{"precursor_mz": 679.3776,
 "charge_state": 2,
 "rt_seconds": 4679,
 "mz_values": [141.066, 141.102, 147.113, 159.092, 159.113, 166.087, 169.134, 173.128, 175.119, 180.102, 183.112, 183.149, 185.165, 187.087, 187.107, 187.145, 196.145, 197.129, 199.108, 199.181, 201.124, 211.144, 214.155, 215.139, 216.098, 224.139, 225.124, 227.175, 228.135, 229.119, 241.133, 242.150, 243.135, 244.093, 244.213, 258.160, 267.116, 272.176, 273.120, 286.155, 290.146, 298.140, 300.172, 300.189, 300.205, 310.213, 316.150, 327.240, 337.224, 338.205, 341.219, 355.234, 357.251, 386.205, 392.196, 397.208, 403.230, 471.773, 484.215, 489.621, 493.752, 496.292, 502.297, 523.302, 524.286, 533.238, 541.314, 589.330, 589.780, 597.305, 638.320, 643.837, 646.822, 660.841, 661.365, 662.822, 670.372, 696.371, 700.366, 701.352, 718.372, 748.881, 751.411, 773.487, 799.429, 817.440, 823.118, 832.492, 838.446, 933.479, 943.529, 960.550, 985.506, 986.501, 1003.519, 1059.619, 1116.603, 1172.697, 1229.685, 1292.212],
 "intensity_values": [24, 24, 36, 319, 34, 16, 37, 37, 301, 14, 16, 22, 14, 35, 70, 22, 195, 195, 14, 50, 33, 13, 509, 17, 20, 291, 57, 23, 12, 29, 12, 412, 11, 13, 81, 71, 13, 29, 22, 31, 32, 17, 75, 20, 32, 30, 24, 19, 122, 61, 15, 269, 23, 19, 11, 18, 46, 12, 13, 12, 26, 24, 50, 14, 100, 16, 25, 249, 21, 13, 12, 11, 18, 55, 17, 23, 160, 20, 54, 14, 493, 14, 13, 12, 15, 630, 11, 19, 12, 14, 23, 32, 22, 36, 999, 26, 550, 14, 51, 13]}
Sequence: QLIWVESVIDR - 0.99
PTMs: none | Calculated mass: 1356.7402 Da | Neutral mass: 1356.741 Da | Stretches of unproven order: none
Assignments: 159.09 [imm W], 159.11 [int(SV-CO)], 175.12 [y1], 187.11 [int(SV)], 199.18 [int(LI-CO)], 201.12 [int(VE-CO)], 214.16 [a2], 224.14 [b2-H2O], 225.12 [b2-NH3], 227.18 [int(LI)], 229.12 [int(VE)], 242.15 [b2], 258.16 [int(WV-CO)], 272.18 [int(IW-CO)], 273.12 [y2-NH3], 286.16 [int(WV)], 290.15 [y2], 298.14 [int(VES-H2O)], 300.17 [int(IW)], 300.19 [int(SVI)], 316.15 [int(VES)], 327.24 [a3], 337.22 [b3-H2O], 338.21 [b3-NH3], 355.23 [b3], 386.21 [y3-NH3], 403.23 [y3], 493.75 [y8-NH3 2+], 502.30 [y4], 523.30 [b4-H2O], 524.29 [b4-NH3], 541.31 [b4], 589.33 [y5], 670.37 [parent-H2O 2+], 700.37 [y6-H2O], 701.35 [y6-NH3], 718.37 [y6], 751.41 [b6-H2O], 799.43 [y7-H2O], 817.44 [y7], 838.45 [b7-H2O], 985.51 [y8-H2O], 986.50 [y8-NH3], 1003.52 [y8], 1116.60 [y9], 1229.69 [y10]

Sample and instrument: The sample derives from Entamoeba histolytica HM-1:IMSS. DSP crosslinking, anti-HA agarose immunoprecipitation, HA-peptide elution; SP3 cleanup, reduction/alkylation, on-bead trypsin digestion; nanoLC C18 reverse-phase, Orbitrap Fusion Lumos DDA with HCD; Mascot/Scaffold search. Sample conditions: strain: HM-1:IMSS; material: trophozoites; genotype: HA-EhRacM overexpression; treatment: DSP crosslinking; medium: BIS medium; extract: anti-HA co-immunoprecipitation eluate. For digestion, trypsin was used. Tandem mass spectra were obtained on Orbitrap Fusion Lumos.